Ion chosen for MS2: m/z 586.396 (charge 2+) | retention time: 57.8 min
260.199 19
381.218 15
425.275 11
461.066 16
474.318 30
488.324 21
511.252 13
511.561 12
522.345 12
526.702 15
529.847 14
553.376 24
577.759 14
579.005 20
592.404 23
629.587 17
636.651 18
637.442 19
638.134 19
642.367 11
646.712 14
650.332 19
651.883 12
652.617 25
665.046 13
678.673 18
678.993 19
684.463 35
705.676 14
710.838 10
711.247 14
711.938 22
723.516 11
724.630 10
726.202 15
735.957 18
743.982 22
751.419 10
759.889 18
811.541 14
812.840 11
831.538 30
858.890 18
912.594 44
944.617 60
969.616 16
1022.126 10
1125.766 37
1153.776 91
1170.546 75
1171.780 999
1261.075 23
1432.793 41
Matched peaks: 260.199 y2 +KL, 684.463 y6, 831.538 y7 +F, 944.617 y8 +L, 522.345 y9++ +V, 488.324 b4, 811.541 b7 +PLL, 912.594 b8 +T, 1171.780 p
Candidate sequences: {"KVLFPLLTKL": "90%"}
Mods: none | Formula: C59H102N12O12 | Theoretical neutral mass: 1170.7740 Da | Explained intensity: 58% | Backbone bonds with an ion: 6 of 9 | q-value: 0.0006 | Taxon: Homo sapiens | Order not shown by the fragments: P5-L7, K9-L10

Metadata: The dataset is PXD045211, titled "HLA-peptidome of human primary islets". The sample comes from Homo sapiens. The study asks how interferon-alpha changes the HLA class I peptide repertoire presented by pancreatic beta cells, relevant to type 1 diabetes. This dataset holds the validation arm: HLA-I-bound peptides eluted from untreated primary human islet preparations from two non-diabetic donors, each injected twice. Islets lysed by bead beating in IGEPAL buffer; HLA-I complexes immunoprecipitated with W6/32 beads, peptides acid-eluted, 5 kDa filtered, C18 cleaned; nanoElute Aurora C18 60 min gradient on timsTOF SCP, DDA-PASEF. Sample conditions: material: pancreatic islets; clinical group: non-diabetic donor; treatment: none (untreated); extract: HLA class I-bound peptides (W6/32 immunoprecipitation). A protease was not used on the sample before the peptides were measured. Instrument: timsTOF SCP.